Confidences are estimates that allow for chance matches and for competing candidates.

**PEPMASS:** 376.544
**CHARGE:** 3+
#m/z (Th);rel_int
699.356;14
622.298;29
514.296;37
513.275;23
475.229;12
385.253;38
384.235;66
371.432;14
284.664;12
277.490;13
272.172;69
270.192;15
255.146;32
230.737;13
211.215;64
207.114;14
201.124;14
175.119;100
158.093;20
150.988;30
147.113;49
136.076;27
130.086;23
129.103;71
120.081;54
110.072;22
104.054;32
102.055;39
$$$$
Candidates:
1. RLNETELPR (prob. 0.99)
PTMs: none
Chemical formula: C47H82N16O16
Calculated monoisotopic mass: 1126.6095 Da
Intensity explained: 46%
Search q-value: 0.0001
Protein: Carbamoyl phosphate synthase pyrimidine-specific small chain (pyrAA, P25993)
Residues: 143-151
Taxon: Bacillus subtilis
Order not fixed by the main ion series: R1-L2
What each peak is:
* 175.119 = y1
* 272.172 = y2
* 385.253 = y3
* 514.296 = y4
* 270.192 = b2
* 384.235 = b3
* 513.275 = b4
* 158.093 = y1-NH3
* 255.146 = y2-NH3
* 102.055 = imm(E)

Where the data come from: Taxonomy: Bacillus subtilis subsp. subtilis str. 168. Experimental condition: strain: 168. The digest was prepared with trypsin. Instrument for these spectra: Q Exactive.